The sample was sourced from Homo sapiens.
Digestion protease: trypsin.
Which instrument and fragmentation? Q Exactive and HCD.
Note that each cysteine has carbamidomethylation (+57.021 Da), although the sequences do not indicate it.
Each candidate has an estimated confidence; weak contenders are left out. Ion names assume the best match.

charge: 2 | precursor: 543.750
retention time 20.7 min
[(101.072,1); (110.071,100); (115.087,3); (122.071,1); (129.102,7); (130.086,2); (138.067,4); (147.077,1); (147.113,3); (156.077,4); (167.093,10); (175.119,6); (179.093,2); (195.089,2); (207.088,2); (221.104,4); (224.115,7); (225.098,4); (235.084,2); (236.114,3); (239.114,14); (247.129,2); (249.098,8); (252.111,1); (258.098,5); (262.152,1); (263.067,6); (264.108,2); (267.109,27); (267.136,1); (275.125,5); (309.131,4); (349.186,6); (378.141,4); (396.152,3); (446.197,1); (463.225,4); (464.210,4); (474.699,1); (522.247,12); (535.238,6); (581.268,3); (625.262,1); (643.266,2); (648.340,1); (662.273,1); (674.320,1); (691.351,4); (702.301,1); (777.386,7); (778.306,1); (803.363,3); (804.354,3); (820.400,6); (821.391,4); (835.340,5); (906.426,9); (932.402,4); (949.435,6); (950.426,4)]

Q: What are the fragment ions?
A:
mz,ion
110.071,Imm-H
175.119,y_1
239.114,a_2
249.098,b_2-H2O
262.152,y_2
267.109,b_2
349.186,y_3
378.141,b_3-H2O
396.152,b_3
446.197,y_4-H2O
464.210,y_4
535.238,parent-NH3²⁺
674.320,y_6-NH3
691.351,y_6
803.363,y_7-NH3
820.400,y_7
932.402,y_8-NH3
949.435,y_8

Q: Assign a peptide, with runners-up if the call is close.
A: HEQ[+0.9840]ARDSSR, confident, 99%

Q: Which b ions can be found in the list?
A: b2 and b3.

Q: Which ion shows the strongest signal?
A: m/z 110.071 is identified as Imm-H, representing the immonium ion of histidine.